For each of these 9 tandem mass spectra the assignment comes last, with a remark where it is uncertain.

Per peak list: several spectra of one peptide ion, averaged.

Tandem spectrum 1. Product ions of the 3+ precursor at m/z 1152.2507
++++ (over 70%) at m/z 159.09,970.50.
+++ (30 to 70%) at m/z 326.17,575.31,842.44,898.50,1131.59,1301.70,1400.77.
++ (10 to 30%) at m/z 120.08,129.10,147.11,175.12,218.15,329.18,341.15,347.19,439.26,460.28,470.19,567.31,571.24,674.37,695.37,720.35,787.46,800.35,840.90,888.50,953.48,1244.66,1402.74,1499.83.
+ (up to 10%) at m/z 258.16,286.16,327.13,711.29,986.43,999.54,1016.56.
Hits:
1. DPLLQQFQPENETSAAWVVGIDQTLVDIEAK (confidence 0.99)
Theoretical neutral mass: 3453.7304 Da
Bonds covered: 20 of 30
Species: Escherichia coli
Marked peaks: 147.11 = y1, 218.15 = y2, 347.19 = y3, 460.28 = y4, 575.31 = y5, 674.37 = y6, 787.46 = y7, 888.50 = y8, 1016.56 = y9, 1131.59 = y10, 1244.66 = y11, 1301.70 = y12, 1400.77 = y13, 1499.83 = y14, 326.17 = b3, 439.26 = b4, 567.31 = b5, 695.37 = b6, 842.44 = b7, 970.50 = b8, 129.10 = y1-H2O, 329.18 = y3-H2O, 999.54 = y9-NH3, 953.48 = b8-NH3, 258.16 = internal WV-CO, 286.16 = internal WV, 341.15 = internal PEN, 470.19 = internal PENE, 571.24 = internal PENET, 120.08 = imm F, 159.09 = imm W

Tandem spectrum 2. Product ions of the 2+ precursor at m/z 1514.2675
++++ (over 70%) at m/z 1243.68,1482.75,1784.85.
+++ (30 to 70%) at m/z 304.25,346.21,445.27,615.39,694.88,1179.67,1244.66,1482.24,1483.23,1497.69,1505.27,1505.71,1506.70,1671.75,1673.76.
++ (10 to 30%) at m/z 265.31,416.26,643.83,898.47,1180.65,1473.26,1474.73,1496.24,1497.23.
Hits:
1. EQMSAAGFTLAGADHAIIPVM[+15.9949]LGDAVVAQK (confidence 0.60)
Marked peaks: 346.21 = y3, 445.27 = y4, 615.39 = y6, 1243.68 = y12, 1671.75 = b17, 1784.85 = b18, 1179.67 = y12-CH4SO, 1482.24 = prec-CH4SO++, 1505.27 = prec-H2O++, 1505.71 = prec-NH3++, 1482.75 = prec-CH4SO++ isotope, 1483.23 = prec-CH4SO++ 2nd isotope

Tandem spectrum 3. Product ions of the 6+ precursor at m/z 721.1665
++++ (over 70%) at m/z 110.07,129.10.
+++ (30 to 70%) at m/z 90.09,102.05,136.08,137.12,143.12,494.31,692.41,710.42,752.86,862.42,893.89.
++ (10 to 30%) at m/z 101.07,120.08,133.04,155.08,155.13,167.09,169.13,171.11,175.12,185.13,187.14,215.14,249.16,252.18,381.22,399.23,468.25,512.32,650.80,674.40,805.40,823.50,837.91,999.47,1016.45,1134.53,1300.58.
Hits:
1. EIRIPTLEEC[+57.0215]DVC[+57.0215]HGSGAKPGTQPQTC[+57.0215]PTCHGSGQVQMR (confidence 0.90)
Theoretical neutral mass: 4320.9555 Da
Bonds covered: 10 of 38
Species: Escherichia coli
Marked peaks: 175.12 = y1, 805.40 = y7, 862.42 = y8, 999.47 = y9, 1300.58 = y12, 650.80 = y12++, 893.89 = y16++, 399.23 = b3, 512.32 = b4, 710.42 = b6, 823.50 = b7, 381.22 = b3-H2O, 494.31 = b4-H2O, 692.41 = b6-H2O, 102.05 = a1, 215.14 = a2, 155.08 = internal PG, 101.07 = imm Q, 110.07 = imm H, 133.04 = imm C(cam)

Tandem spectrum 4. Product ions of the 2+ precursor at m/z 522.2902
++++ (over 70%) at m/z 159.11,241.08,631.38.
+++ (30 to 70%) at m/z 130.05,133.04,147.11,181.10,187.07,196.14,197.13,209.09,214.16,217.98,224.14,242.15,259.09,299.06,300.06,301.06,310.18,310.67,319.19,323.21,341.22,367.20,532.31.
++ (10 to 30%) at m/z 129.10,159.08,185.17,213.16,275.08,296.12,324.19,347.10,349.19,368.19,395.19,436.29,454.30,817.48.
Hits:
1. EPSVVANTVK (confidence 0.90)
Theoretical neutral mass: 1042.5659 Da
Bonds covered: 4 of 9
Species: Escherichia coli
Marked peaks: 147.11 = y1, 532.31 = y5, 631.38 = y6, 817.48 = y8, 129.10 = y1-H2O, 209.09 = b2-H2O, 296.12 = b3-H2O, 395.19 = b4-H2O

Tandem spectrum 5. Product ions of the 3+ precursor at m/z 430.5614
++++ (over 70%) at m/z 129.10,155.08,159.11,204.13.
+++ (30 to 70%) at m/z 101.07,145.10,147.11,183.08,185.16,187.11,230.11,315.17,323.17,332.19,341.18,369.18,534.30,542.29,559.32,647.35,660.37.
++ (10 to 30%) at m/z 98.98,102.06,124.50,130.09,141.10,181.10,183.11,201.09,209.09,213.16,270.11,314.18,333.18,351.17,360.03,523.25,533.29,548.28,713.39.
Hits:
1. EASVATATQVQGK (confidence 0.99)
Theoretical neutral mass: 1288.6623 Da
Bonds covered: 6 of 12
Species: Escherichia coli
Marked peaks: 147.11 = y1, 204.13 = y2, 332.19 = y3, 559.32 = y5, 660.37 = y6, 201.09 = b2, 129.10 = y1-H2O, 130.09 = y1-NH3, 187.11 = y2-NH3, 314.18 = y3-H2O, 315.17 = y3-NH3, 542.29 = y5-NH3, 713.39 = y7-H2O, 183.08 = b2-H2O, 270.11 = b3-H2O, 369.18 = b4-H2O, 102.06 = a1, 101.07 = imm Q

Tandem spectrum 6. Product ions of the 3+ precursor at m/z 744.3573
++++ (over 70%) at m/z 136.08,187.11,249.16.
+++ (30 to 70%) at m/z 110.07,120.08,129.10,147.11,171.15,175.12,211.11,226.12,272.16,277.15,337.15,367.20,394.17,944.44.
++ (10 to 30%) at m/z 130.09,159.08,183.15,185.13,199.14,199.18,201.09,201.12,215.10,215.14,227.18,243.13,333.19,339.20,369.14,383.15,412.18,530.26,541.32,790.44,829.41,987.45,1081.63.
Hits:
1. DVSDQTPINSIIFSHEDGTR (confidence 0.60)
Marked peaks: 175.12 = y1, 333.19 = y3, 215.10 = b2, 187.11 = a2, 110.07 = imm H, 120.08 = imm F

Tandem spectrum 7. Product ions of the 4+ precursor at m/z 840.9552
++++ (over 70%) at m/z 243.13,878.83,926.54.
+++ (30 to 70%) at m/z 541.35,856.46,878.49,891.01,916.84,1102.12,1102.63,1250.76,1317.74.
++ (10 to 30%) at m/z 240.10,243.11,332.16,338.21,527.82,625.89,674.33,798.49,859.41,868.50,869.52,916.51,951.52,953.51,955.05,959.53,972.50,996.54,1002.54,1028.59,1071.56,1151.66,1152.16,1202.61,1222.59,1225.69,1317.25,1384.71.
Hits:
1. ELLEQN[+0.9840]PSFVFFKPQSFAPVKGASAVPLVGR (confidence 0.98)
Theoretical neutral mass: 3359.7918 Da
Bonds covered: 16 of 30
Species: Escherichia coli
Marked peaks: 541.35 = y5, 798.49 = y8, 869.52 = y9, 926.54 = y10, 527.82 = y11++, 1250.76 = y13, 625.89 = y13++, 891.01 = y18++, 955.05 = y19++, 1028.59 = y20++, 1102.12 = y21++, 1151.66 = y22++, 1317.25 = y25++, 878.49 = y25+++, 916.84 = y26+++, 959.53 = y27+++, 1002.54 = y28+++, 243.13 = b2, 338.21 = b3-H2O, 332.16 = internal PSF, 878.83 = y25+++ isotope, 1102.63 = y21++ isotope, 1152.16 = y22++ isotope, 1317.74 = y25++ isotope

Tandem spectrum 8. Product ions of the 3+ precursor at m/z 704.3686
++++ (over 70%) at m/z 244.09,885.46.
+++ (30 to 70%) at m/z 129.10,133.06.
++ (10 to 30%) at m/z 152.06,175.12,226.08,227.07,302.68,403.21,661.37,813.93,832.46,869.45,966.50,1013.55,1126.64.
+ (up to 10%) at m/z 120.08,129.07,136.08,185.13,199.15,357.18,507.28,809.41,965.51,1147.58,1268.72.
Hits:
1. DQIQSGVDAAIKPGNTLPMR (confidence 0.90)
Theoretical neutral mass: 2110.0841 Da
Bonds covered: 9 of 19
Species: Escherichia coli
Marked peaks: 175.12 = y1, 403.21 = y3, 885.46 = y8, 1013.55 = y9, 507.28 = y9++, 1126.64 = y10, 1268.72 = y12, 813.93 = y16++, 244.09 = b2, 357.18 = b3, 869.45 = y17-NH3++, 226.08 = b2-H2O, 227.07 = b2-NH3, 185.13 = internal AI

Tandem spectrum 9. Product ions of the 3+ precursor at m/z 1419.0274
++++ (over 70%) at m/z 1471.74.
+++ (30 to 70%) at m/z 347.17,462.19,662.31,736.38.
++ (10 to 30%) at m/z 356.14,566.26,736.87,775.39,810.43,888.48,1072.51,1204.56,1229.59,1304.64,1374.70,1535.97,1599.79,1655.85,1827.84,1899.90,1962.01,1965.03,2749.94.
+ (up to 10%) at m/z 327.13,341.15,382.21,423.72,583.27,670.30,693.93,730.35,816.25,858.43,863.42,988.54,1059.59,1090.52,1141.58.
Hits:
1. DN[+0.9840]LPEELNFKPVADAIFN[+0.9840]GGLVGENGAPGINSDIITVDGDR (confidence 0.40)
2. DNLPEELN[+0.9840]FKPVADAIFN[+0.9840]GGLVGENGAPGINSDIITVDGDR (confidence 0.25)
3. DNLPEELNFKPVADAIFN[+0.9840]GGLVGEN[+0.9840]GAPGINSDIITVDGDR (confidence 0.15)
4. DN[+0.9840]LPEELN[+0.9840]FKPVADAIFNGGLVGENGAPGINSDIITVDGDR (confidence 0.05)
The peaks do not settle the modification site.
Species: Escherichia coli
Marked peaks for the leading candidate: 347.17 = y3, 462.19 = y4, 662.31 = y6, 775.39 = y7, 888.48 = y8, 1090.52 = y10, 1204.56 = y11, 1374.70 = y13, 1471.74 = y14, 736.38 = y14++, 1599.79 = y16, 1899.90 = y19, 1304.64 = y38+++, 1072.51 = b20++, 356.14 = internal PEE, 382.21 = internal PGIN, 583.27 = internal PEELN, 736.87 = y14++ isotope

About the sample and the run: Species sampled: Escherichia coli. Fragmented using HCD.